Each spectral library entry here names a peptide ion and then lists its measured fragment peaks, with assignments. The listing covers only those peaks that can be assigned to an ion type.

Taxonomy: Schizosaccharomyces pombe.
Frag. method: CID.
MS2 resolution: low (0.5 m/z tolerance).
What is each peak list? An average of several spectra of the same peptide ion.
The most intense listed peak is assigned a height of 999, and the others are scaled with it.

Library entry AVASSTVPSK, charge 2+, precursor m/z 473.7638
BEGIN PEAKS
776.4 [999] (y(8))
464.8 [611] (p-H2O^2+)
331.2 [487] (y(3))
705.3 [254] (y(7))
616.3 [250] (b(7))
598.3 [177] (b(7)-H2O)
618.4 [148] (y(6))
171.1 [147] (b(2))
430.3 [131] (y(4))
531.3 [122] (y(5))
777.4 [92] (y(8) isotope)
517.3 [81] (b(6))
143.1 [69] (a(2))
758.4 [60] (y(8)-H2O)
242.2 [59] (b(3))
329.2 [58] (b(4))
416.3 [36] (b(5))
499.3 [30] (b(6)-H2O)
617.3 [28] (b(7) isotope)
388.8 [28] (y(8)^2+)
438.3 [23] (y(9)^2+)
END PEAKS
How sure: high, 99%

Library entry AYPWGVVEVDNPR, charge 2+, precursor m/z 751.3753
BEGIN PEAKS
634.4 [999] (y(11)^2+)
828.4 [144] (y(7))
729.4 [108] (y(6))
674.2 [97] (b(6))
984.4 [90] (y(9))
1116.5 [54] (b(10))
600.3 [52] (y(5))
773.4 [51] (b(7))
1001.5 [50] (b(9))
386.2 [49] (y(3))
1230.5 [49] (b(11))
501.3 [38] (y(4))
902.5 [37] (b(8))
1267.6 [36] (y(11))
927.5 [32] (y(8))
272.1 [28] (y(2))
730.6 [24] (y(6) isotope)
END PEAKS
How sure: high, 99%

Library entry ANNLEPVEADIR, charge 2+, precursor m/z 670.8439
BEGIN PEAKS
799.4 [999] (y(7))
928.4 [378] (y(8))
542.3 [234] (b(5))
800.5 [151] (y(7) isotope)
525.3 [141] (b(5)-NH3)
524.3 [80] (b(5)-H2O)
413.3 [72] (b(4))
929.5 [62] (y(8) isotope)
288.3 [60] (y(2))
1041.5 [56] (y(9))
1053.4 [51] (b(10))
603.3 [47] (y(5))
474.3 [40] (y(4))
578.4 [26] (y(10)^2+)
300.1 [24] (b(3))
396.3 [23] (b(4)-NH3)
850.4 [22] (b(8)-NH3)
403.2 [21] (y(3))
867.4 [21] (b(8))
738.5 [20] (b(7))
END PEAKS
How sure: high, 99%

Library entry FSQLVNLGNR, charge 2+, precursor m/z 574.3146
BEGIN PEAKS
672.4 [999] (y(6))
565.1 [848] (p-H2O^2+)
785.5 [659] (y(7))
346.2 [589] (y(3))
459.3 [388] (y(4))
448.3 [388] (a(4))
476.3 [290] (b(4))
457.4 [245] (y(8)^2+)
673.4 [205] (y(6) isotope)
802.4 [161] (b(7))
289.1 [158] (y(2))
363.2 [154] (b(3))
786.5 [149] (y(7) isotope)
913.6 [111] (y(8))
500.8 [104] (y(9)^2+)
842.5 [102] (b(8)-NH3)
345.1 [99] (b(3)-H2O)
329.2 [96] (y(3)-NH3)
784.4 [90] (b(7)-H2O)
END PEAKS
How sure: high, 99%